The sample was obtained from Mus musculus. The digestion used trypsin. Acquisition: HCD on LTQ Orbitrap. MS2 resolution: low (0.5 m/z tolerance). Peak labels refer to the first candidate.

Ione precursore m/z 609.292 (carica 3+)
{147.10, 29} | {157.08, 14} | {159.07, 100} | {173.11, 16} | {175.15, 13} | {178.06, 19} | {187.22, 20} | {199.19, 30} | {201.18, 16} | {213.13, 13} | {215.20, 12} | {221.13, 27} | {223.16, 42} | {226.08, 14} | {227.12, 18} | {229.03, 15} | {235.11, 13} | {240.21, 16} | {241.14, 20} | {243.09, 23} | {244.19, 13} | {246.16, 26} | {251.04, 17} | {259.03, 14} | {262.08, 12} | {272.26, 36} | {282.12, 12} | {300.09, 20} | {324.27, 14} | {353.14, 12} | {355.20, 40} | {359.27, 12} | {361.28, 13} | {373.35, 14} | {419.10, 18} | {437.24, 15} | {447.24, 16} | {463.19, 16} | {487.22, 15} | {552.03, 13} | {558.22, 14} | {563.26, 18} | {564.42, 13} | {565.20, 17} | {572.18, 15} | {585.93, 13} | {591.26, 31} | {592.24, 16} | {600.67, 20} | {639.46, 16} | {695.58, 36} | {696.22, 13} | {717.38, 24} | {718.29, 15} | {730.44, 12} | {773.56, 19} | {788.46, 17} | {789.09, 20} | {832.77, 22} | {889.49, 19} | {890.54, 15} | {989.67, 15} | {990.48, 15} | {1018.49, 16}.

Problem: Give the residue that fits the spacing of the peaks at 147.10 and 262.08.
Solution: The spacing of 114.98 matches aspartate (D), whose residue mass is 115.03.

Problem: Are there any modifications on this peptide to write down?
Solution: None.

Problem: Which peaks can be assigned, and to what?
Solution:
159.07,imm. W
223.16,a2
695.58,y12^2
147.10,y1
717.38,y6
889.49,y8
419.10,b3-H2O
788.46,y13^2
251.04,b2
1018.49,y9
437.24,b3
361.28,y3
262.08,y2

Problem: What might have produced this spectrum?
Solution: YSWLEEEGDSIRVDK (99%)

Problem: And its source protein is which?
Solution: A-kinase anchor protein 17B (Akap17b, A2A3V1), residues 809 to 823.

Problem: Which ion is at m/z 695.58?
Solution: m/z 695.58 is assigned as y12^2, that is, the last 12 residues (LEEEGDSIRVDK), charge 2+.

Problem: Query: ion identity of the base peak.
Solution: The m/z 159.07 peak is imm. W, meaning the immonium ion of tryptophan.

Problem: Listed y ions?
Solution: y1, y2, y3, y6, y8, y9, y12 and y13.